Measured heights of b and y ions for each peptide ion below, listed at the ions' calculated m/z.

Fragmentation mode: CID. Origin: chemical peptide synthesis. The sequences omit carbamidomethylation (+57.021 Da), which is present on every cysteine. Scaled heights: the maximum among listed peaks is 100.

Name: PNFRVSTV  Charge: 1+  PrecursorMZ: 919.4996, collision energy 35
peak 359.171 22.2 b3 / peak 515.273 100.0 b4 / peak 561.336 12.1 y5 / peak 614.341 25.2 b5 / peak 701.373 15.1 b6 / peak 708.404 44.4 y6 / peak 802.421 55.6 b7 / peak 822.447 14.1 y7

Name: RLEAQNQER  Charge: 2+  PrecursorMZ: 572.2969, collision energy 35
peak 175.119 44.4 y1 / peak 270.192 27.8 b2 / peak 304.162 11.1 y2 / peak 356.690 16.7 b6++ / peak 399.235 77.8 b3 / peak 420.720 16.7 b7++ / peak 432.220 11.1 y3 / peak 470.272 44.4 b4 / peak 485.241 16.7 b8++ / peak 494.246 77.8 y8++
peak 546.263 44.4 y4 / peak 598.331 72.2 b5 / peak 674.322 11.1 y5 / peak 712.374 22.2 b6 / peak 745.359 100.0 y6 / peak 840.432 16.7 b7 / peak 874.401 16.7 y7 / peak 969.475 100.0 b8 / peak 987.485 44.4 y8

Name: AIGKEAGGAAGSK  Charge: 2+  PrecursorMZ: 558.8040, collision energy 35
peak 185.128 6.0 b2 / peak 242.150 4.0 b3 / peak 342.687 4.0 b8++ / peak 374.185 2.0 y9++ / peak 438.233 4.0 y10++ / peak 466.743 100.0 y11++ / peak 485.751 2.0 b12++ / peak 618.321 8.0 y8 / peak 747.363 8.0 y9 / peak 875.458 5.0 y10
peak 932.480 29.0 y11 / peak 970.495 8.0 b12

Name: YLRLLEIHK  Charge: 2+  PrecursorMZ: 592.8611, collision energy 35
peak 284.172 9.0 y2 / peak 397.256 22.0 y3 / peak 433.256 5.0 b3 / peak 454.787 2.0 y7++ / peak 511.329 4.0 y8++ / peak 519.808 81.0 b8++ / peak 526.298 5.0 y4 / peak 546.340 3.0 b4 / peak 639.382 2.0 y5 / peak 659.424 9.0 b5
peak 752.466 5.0 y6 / peak 788.466 88.0 b6 / peak 901.551 100.0 b7 / peak 908.568 2.0 y7 / peak 1021.652 1.0 y8 / peak 1038.609 42.0 b8

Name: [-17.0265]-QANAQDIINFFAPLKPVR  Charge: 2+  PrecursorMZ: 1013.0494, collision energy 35
peak 297.119 12.0 b3 / peak 368.156 18.0 b4 / peak 371.240 22.0 y3 / peak 496.215 15.0 b5 / peak 499.335 8.0 y4 / peak 537.827 1.0 y9++ / peak 594.848 6.0 y10++ / peak 611.242 61.0 b6 / peak 612.419 21.0 y5 / peak 651.390 2.0 y11++
peak 707.932 34.0 y12++ / peak 709.472 100.0 y6 / peak 724.326 31.0 b7 / peak 765.446 8.0 y13++ / peak 780.509 48.0 y7 / peak 827.933 3.0 b15++ / peak 829.475 8.0 y14++ / peak 837.410 18.0 b8 / peak 864.993 4.0 y15++ / peak 922.015 5.0 y16++
peak 927.577 36.0 y8 / peak 951.453 3.0 b9 / peak 957.533 2.0 y17++ / peak 1074.646 26.0 y9 / peak 1098.521 63.0 b10 / peak 1188.689 55.0 y10 / peak 1245.590 5.0 b11 / peak 1301.773 40.0 y11 / peak 1316.627 2.0 b12 / peak 1414.857 8.0 y12
peak 1529.884 10.0 y13 / peak 1657.942 1.0 y14 / peak 1850.980 1.0 b17

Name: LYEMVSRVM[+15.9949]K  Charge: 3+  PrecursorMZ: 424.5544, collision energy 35
peak 277.155 10.0 b2 / peak 368.213 2.0 y6++ / peak 406.197 5.0 b3 / peak 433.733 6.0 y7++ / peak 489.758 5.0 b8++ / peak 498.254 100.0 y8++ / peak 563.275 1.0 b9++ / peak 579.786 38.0 y9++

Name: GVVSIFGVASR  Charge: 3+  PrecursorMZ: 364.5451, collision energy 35
peak 157.097 14.0 b2 / peak 175.119 1.0 y1 / peak 216.632 12.0 y4++ / peak 245.143 16.0 y5++ / peak 256.166 4.0 b3 / peak 262.151 2.0 y2 / peak 318.677 29.0 y6++ / peak 333.188 49.0 y3 / peak 343.198 6.0 b4 / peak 375.219 3.0 y7++
peak 418.735 15.0 y8++ / peak 432.257 7.0 y4 / peak 456.282 6.0 b5 / peak 468.269 100.0 y9++ / peak 489.278 15.0 y5 / peak 517.803 2.0 y10++ / peak 603.350 8.0 b6 / peak 636.346 3.0 y6 / peak 660.372 14.0 b7 / peak 749.430 1.0 y7